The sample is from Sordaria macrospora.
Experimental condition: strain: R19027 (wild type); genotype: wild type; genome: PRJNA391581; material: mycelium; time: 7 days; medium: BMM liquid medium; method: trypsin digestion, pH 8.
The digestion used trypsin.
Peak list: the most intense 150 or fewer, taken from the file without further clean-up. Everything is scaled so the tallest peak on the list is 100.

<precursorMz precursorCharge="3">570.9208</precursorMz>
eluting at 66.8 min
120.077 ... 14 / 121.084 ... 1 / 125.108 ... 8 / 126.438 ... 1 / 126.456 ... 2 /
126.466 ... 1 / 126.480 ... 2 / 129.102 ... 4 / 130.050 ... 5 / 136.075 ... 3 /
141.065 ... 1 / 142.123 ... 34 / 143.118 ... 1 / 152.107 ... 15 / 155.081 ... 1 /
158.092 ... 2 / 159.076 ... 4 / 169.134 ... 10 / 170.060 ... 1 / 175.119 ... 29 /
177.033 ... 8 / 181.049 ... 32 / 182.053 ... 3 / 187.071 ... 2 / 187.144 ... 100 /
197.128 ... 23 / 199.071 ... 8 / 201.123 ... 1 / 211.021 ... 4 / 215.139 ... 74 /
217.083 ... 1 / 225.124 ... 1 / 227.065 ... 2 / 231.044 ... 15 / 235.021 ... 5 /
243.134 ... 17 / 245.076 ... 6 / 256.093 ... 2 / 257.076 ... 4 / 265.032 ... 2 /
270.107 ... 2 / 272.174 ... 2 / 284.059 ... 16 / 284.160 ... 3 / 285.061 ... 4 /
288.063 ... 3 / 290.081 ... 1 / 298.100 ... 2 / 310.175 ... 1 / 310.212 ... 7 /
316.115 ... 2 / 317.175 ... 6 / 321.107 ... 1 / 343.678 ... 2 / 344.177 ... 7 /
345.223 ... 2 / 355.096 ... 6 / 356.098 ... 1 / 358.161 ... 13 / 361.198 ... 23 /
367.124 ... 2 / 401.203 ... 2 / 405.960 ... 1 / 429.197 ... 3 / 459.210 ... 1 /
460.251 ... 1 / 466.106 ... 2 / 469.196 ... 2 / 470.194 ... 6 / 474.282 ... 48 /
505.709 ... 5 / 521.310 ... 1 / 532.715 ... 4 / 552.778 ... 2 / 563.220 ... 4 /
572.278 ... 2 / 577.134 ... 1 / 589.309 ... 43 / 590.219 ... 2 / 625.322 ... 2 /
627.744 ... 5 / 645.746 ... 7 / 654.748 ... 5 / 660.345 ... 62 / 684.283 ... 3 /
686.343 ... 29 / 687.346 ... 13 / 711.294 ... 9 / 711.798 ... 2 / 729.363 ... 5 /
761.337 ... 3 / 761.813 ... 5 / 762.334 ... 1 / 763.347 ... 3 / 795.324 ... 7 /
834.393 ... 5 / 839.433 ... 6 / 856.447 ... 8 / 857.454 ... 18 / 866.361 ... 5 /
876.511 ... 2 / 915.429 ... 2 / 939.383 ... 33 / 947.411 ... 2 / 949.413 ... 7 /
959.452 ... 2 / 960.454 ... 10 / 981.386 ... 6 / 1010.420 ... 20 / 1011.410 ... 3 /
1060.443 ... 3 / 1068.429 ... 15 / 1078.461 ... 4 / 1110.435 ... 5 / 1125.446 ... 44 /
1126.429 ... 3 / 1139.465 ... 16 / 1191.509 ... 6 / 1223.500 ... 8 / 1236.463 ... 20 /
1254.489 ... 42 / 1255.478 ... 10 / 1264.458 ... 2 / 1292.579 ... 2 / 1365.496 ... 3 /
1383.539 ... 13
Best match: LTLEDAC(gsh)ADLWR
Match probability: 90%
PTMs: glutathionylation on C7
Chemical formula: C71H111N19O26S2
Monoisotopic mass: 1709.7389 Da
Backbone bonds with an ion: 10 of 11
Protein: UDP-glucose 4-epimerase (SMACR_01166, A0A8S8ZHJ5)
Location: 335-346
Marked peaks: 158.092 [y1-NH3], 159.076 [int(DA-CO)], 175.119 [y1], 187.071 [int(DA)], 187.144 [a2], 197.128 [b2-H2O], 215.139 [b2], 217.083 [int(ED-CO)], 225.124 [int(LE-H2O)], 227.065 [int(ED-H2O)], 243.134 [int(LE)], 245.076 [int(ED)], 310.212 [b3-H2O], 316.115 [int(EDA)], 358.161 [int(LED)], 361.198 [y2], 429.197 [int(LEDA)], 459.210 [int(TLED)], 474.282 [y3], 589.309 [y4], 625.322 [b6-H2O], 627.744 [y8 2+], 660.345 [y5], 1068.429 [y6], 1139.465 [y7], 1254.489 [y8], 1383.539 [y9]